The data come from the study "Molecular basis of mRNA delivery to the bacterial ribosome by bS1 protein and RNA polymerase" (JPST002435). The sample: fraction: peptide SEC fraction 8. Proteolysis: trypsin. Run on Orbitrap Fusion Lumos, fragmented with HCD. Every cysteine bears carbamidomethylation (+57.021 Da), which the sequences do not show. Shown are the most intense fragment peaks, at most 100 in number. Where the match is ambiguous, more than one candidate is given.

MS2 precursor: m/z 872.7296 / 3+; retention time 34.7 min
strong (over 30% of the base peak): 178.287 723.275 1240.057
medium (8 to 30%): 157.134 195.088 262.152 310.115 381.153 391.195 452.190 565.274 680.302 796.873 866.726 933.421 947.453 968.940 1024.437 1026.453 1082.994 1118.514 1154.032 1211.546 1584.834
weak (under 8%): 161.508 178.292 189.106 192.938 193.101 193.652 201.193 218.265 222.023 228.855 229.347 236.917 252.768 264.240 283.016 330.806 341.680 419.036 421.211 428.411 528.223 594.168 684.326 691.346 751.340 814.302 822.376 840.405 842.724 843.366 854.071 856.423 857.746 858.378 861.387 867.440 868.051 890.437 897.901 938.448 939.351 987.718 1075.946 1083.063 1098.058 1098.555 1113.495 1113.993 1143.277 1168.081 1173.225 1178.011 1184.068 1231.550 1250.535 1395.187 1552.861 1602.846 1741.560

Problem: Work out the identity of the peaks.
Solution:
* 262.15 = y2 +SR
* 391.20 = y3 +E
* 723.28 = y6 +GCD
* 939.35 = y8 +TN[Deamidated]
* 1250.54 = y11 +PLT
* 796.87 = y14++ +SVR
* 897.90 = y16++ +SD
* 933.42 = y17++ +A
* 968.94 = y18++ +A
* 1026.45 = y19++ +D
* 1082.99 = y20++ +L
* 1118.51 = y21++ +A
* 1154.03 = y22++ +A
* 1211.55 = y23++ +D
* 1240.06 = y24++ +G
* 195.09 = b2 +HG
* 310.12 = b3 +D
* 381.15 = b4 +A
* 452.19 = b5 +A
* 565.27 = b6 +L
* 680.30 = b7 +D
* 751.34 = b8 +A
* 822.38 = b9 +A
* 1024.44 = b11 +SD
* 947.45 = b19++
* 1113.50 = b22++ +GCD
* 1178.01 = b23++ +E
* 1231.55 = y24-NH3++
* 938.45 = b19-H2O++
* 866.73 = precursor-H2O+++
* 1113.99 = b22++ M+1

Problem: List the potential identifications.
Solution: HGDAALDAASDSVRPLTTN[Deamidated]GCDESR
Confidence in the match: probable
Runners-up: -

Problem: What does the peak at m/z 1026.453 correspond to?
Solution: m/z 1026.453 is identified as y19++, representing the last 19 residues (DAASDSVRPLTTNGCDESR), charge 2+.

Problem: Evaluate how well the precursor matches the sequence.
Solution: Error +5.8 ppm vs. calculated m/z 872.7245.

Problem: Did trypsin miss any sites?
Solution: No, none.